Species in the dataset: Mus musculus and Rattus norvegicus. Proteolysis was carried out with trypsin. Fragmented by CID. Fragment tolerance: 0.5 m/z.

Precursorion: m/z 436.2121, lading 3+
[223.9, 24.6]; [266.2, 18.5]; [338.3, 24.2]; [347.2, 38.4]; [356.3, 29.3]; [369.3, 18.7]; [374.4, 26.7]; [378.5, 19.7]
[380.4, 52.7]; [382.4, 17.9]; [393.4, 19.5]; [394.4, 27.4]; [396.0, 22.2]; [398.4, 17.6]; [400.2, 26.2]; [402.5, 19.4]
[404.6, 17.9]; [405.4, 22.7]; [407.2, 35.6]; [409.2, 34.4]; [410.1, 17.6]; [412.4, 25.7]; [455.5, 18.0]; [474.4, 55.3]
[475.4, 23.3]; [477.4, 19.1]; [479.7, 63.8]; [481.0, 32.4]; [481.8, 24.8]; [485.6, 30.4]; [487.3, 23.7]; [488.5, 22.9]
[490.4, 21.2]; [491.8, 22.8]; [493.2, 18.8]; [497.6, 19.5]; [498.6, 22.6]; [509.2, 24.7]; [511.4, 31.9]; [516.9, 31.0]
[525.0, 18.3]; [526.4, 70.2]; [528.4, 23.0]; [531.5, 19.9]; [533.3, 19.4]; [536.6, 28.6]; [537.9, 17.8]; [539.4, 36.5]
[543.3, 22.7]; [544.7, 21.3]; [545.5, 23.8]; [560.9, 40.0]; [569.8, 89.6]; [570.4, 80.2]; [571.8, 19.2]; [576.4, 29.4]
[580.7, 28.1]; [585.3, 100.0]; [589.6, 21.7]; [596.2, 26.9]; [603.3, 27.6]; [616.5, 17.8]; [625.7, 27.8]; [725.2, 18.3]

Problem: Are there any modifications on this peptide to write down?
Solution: No modifications to list.

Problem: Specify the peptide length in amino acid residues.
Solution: A total of 11 residues.

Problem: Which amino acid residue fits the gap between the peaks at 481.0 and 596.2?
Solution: Observed 115.2, residue mass 115.0, matched to aspartate (D).

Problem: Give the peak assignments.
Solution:
  412.4 y3 +HKK
  511.4 y4 +V
  356.3 y6++ +EA
  479.7 y8++ +MD
  585.3 y10++ +PD
  481.0 b4
  596.2 b5 +D
  725.2 b6 +E
  516.9 b9++ +AVH
  580.7 b10++ +K

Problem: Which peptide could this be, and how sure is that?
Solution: HPDMDEAVHKK
How sure: 99%

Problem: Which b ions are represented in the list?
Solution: b4, b5, b6, b9 and b10.

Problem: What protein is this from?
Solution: SH3 and multiple ankyrin repeat domains protein 1 (Shank1, D3YZU1, Mus musculus), residues 759 to 769; the same sequence is also encoded elsewhere (other genes: 1).

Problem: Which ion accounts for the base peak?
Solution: m/z 585.3 is y10++: the last 10 residues (PDMDEAVHKK), charge 2+.